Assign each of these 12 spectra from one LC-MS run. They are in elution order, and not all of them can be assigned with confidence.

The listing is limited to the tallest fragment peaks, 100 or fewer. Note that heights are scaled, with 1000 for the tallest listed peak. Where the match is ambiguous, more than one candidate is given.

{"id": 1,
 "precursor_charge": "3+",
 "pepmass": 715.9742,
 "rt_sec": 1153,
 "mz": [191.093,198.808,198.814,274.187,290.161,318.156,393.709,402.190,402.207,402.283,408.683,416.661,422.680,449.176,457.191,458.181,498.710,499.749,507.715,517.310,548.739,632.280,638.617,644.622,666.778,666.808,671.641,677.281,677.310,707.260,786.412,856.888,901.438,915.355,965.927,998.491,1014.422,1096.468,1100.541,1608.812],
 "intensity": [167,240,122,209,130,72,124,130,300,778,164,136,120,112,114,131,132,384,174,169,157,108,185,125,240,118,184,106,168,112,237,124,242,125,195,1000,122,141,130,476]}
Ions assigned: -
Peptide candidates: no confident match
Measured neutral mass: 2144.901 Da

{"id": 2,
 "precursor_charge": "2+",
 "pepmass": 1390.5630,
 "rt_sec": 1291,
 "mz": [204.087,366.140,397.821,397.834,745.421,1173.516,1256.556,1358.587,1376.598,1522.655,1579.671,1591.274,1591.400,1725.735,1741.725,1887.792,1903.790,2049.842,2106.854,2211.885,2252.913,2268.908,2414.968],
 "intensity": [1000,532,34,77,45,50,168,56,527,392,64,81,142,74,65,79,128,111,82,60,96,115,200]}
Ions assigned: -
Peptide candidates: no peptide assigned
Measured neutral mass: 2779.111 Da

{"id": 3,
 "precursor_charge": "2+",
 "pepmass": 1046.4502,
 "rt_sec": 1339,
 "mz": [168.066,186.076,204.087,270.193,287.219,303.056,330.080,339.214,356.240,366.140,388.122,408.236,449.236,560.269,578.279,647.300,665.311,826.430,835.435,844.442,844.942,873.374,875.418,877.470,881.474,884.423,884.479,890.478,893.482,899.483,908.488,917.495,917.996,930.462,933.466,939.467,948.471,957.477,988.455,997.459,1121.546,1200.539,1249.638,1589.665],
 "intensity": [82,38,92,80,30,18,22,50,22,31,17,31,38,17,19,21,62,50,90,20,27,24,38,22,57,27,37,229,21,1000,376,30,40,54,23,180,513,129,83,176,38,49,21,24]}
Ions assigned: -
Peptide candidates: not identified
Measured neutral mass: 2090.886 Da

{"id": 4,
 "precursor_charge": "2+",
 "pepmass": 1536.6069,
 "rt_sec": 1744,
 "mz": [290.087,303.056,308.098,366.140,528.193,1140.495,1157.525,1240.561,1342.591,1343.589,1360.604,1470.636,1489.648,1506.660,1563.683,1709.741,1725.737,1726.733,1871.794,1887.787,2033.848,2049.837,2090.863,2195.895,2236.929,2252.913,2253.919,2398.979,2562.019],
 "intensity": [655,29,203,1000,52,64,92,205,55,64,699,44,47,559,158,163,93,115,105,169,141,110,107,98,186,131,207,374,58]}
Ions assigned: -
Peptide candidates: unknown
Measured neutral mass: 3071.199 Da

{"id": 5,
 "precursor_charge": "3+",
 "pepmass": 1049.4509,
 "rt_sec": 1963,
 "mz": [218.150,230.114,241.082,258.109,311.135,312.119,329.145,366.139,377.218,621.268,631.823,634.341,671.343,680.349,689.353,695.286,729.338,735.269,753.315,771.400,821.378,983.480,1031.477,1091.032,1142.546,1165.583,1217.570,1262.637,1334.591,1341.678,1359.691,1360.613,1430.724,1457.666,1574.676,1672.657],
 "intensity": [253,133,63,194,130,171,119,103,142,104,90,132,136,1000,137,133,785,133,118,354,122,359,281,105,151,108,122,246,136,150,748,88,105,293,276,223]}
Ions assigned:
- 218.150: y2 +AK
- 634.341: y6
- 771.400: y7 +H
- 983.480: y9 +PD
- 1360.613: y12 +PLS[+79.9663]
- 1457.666: y13 +P
- 729.338: y13++
- 258.109: b2 +QE
- 329.145: b3 +A
- 1165.583: y11-H3PO4
- 1262.637: y12-H3PO4
- 631.823: y12-H3PO4++
- 1359.691: y13-H3PO4
- 680.349: y13-H3PO4++
- 1430.724: y14-H3PO4
- 241.082: b2-NH3
- 311.135: b3-H2O
- 312.119: b3-NH3
- 1672.657: b16-NH3
- 230.114: a2
Peptide candidates:
1. QEASTGQS[+79.9663]PEDHASLAPPLS[+79.9663]PDHSSLEAK 65%
2. QEAS[+79.9663]TGQSPEDHASLAPPLS[+79.9663]PDHSSLEAK 10%
3. QEASTGQSPEDHAS[+79.9663]LAPPLS[+79.9663]PDHSSLEAK 10%
Protein match: Nestin (NES, P48681)
Measured neutral mass: 3145.331 Da

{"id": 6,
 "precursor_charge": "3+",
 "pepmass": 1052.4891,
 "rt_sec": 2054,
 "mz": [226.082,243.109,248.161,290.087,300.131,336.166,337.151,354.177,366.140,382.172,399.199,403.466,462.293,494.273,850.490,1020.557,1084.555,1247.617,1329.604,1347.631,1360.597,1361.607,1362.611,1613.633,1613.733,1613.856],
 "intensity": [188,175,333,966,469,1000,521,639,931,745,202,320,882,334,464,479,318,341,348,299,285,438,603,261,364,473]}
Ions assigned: -
Peptide candidates: unassigned
Measured neutral mass: 3154.445 Da

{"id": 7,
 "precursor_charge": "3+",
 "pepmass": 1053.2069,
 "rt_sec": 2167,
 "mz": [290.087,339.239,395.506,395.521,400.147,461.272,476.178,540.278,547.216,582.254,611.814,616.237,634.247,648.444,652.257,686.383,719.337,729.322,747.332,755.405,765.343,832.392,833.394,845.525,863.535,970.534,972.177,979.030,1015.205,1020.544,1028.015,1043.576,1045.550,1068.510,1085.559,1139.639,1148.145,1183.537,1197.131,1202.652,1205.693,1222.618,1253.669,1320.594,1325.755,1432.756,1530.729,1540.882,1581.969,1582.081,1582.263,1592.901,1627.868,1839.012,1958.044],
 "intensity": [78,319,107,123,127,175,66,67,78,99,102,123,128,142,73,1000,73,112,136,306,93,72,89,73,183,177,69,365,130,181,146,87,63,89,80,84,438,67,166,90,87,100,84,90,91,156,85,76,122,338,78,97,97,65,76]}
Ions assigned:
- 461.272: y4
- 686.383: y7 +PGA
- 1068.510: y10 +SKS[+79.9663]
- 1183.537: y11 +D
- 1320.594: y12 +H
- 1530.729: y14 +PI
- 1028.015: y19++
- 1197.131: y22++ +PLK
- 1253.669: y23++ +L
- 652.257: b7
- 765.343: b8 +L
- 1627.868: b16
- 1045.550: b20++
- 755.405: y8-H3PO4
- 970.534: y10-H3PO4
- 1222.618: y12-H3PO4
- 611.814: y12-H3PO4++
- 1432.756: y14-H3PO4
- 1148.145: y22-H3PO4++
- 400.147: b5-H2O
- 547.216: b6-H2O
- 634.247: b7-H2O
- 747.332: b8-H2O
- 1085.559: b11-H2O
- 1958.044: b19-NH3
- 979.030: b19-H2O++
- 1020.544: precursor-H3PO4+++
- 339.239: internal PLK
- 540.278: internal PGASNL
- 648.444: internal PLKPVI
Peptide candidates:
1. ASDGSFSLPLKPVISQPIHDSKS[+79.9663]PGASNLK 85%
Error: +4.2 ppm
Protein match: Nuclear factor NF-kappa-B p100 subunit (NFKB2, Q00653)
Measured neutral mass: 3156.599 Da
Residues the ladder does not order: A1-S7, P9-K11, P12-Q16, P17-I18, S21-S23, P24-A26, S27-K30

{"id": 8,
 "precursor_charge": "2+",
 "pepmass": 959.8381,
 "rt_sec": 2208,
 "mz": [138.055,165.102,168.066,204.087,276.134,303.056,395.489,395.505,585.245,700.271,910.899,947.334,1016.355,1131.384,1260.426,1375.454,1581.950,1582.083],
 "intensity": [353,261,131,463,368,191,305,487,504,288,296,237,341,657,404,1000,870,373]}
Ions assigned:
- 585.245: y4
- 700.271: y5 +D
- 947.334: y7 +C[+57.0215]S
- 1016.355: y8-H3PO4
- 1131.384: y9-H3PO4
- 1260.426: y10-H3PO4
- 1375.454: y11-H3PO4
- 276.134: internal FQ
Peptide candidates:
1. GLFQDEDS[+79.9663]C[+57.0215]SDC[+57.0215]SYR 98%
Error: +3.6 ppm
Protein match: SHC SH2 domain-binding protein 1 (SHCBP1, Q8NEM2)
Measured neutral mass: 1917.662 Da
Residues the ladder does not order: G1-S8, C9-S10, C12-R15

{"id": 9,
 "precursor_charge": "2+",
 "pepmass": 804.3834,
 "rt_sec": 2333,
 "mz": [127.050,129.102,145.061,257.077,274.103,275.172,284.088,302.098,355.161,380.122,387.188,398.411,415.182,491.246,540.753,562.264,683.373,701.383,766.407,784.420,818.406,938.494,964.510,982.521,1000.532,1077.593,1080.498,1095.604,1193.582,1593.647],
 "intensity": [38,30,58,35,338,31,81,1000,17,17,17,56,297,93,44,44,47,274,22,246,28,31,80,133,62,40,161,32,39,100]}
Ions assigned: -
Peptide candidates: unassigned
Measured neutral mass: 1606.752 Da

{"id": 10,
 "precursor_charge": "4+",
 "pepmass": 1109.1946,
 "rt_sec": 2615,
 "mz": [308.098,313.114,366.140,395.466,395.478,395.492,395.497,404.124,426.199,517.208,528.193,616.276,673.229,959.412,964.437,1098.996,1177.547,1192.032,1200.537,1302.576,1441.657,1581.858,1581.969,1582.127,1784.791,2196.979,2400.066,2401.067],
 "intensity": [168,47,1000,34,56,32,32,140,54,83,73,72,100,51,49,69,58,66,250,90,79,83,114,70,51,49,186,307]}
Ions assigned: -
Peptide candidates: none found
Measured neutral mass: 4432.749 Da

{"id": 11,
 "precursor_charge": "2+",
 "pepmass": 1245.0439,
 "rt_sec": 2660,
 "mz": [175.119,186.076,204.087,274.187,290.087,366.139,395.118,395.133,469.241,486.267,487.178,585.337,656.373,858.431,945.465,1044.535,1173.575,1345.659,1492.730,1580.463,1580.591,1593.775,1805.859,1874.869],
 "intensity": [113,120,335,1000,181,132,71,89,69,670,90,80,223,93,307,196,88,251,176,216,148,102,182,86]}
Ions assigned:
- 175.119: y1 +R
- 274.187: y2 +V
- 486.267: y4 +PD
- 585.337: y5 +V
- 656.373: y6 +A
- 858.431: y8 +SD
- 945.465: y9 +S
- 1044.535: y10 +V
- 1173.575: y11 +E
- 1345.659: y13 +TA
- 1492.730: y14 +F
- 1593.775: y15 +T
- 1805.859: y17 +PD
- 469.241: y4-NH3
- 1874.869: y18-H3PO4
Peptide candidates:
1. GSSDAVS[+79.9663]PDTFTAEVSSDAVPDVR 70%
2. GSS[+79.9663]DAVSPDTFTAEVSSDAVPDVR 15%
3. GS[+79.9663]SDAVSPDTFTAEVSSDAVPDVR 10%
Protein match: Cell division cycle-associated protein 2 (CDCA2, Q69YH5)
Measured neutral mass: 2488.073 Da

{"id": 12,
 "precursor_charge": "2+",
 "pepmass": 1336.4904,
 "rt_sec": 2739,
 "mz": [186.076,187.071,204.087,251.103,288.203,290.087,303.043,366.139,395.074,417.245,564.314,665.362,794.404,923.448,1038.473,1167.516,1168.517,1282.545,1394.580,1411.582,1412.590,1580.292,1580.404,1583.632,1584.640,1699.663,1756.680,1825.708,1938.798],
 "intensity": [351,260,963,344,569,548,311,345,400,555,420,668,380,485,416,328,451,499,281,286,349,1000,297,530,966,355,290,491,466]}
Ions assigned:
- 288.203: y2 +LR
- 417.245: y3 +E
- 564.314: y4 +F
- 665.362: y5 +T
- 794.404: y6 +E
- 923.448: y7 +E
- 1038.473: y8 +D
- 1167.516: y9 +E
- 1282.545: y10 +D
- 1411.582: y11 +E
- 1583.632: y13 +GD
- 251.103: a2
- 187.071: internal GE
- 1168.517: y9 13C
- 1412.590: y11 13C
- 1584.640: y13 13C
Peptide candidates:
1. DYGDGELS[+79.9663]GDGDEDEDEETFELR 90%
2. DY[+79.9663]GDGELSGDGDEDEDEETFELR 5%
Error: +2.1 ppm
Protein match: Pleckstrin homology domain-containing family H member 3 (PLEKHH3, Q7Z736)
Measured neutral mass: 2670.966 Da
Residues the ladder does not order: D1-D10, G11-D12, L22-R23

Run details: Species of origin: Homo sapiens. The study examines how the DNA double strand break inducer etoposide changes phosphorylation of the NF-kB subunit RelA and its binding partners over time in U2OS cells. HA-RelA was immunoprecipitated from cells treated with etoposide for 30, 60 or 120 min or with DMSO vehicle, with three biological replicates each. Phosphopeptides were then quantified label-free. Sample details: strain: U2OS; material: cells; genotype: stable HA-RelA expression; treatment: vehicle (DMSO); dose: 0.1% DMSO; time: 120 min; medium: DMEM with 10% FBS; extract: anti-HA RelA immunoprecipitation, TiO2 phosphopeptide enrichment. Protease for the digest: trypsin. Tandem mass spectra were obtained on Q Exactive HF by means of HCD fragmentation.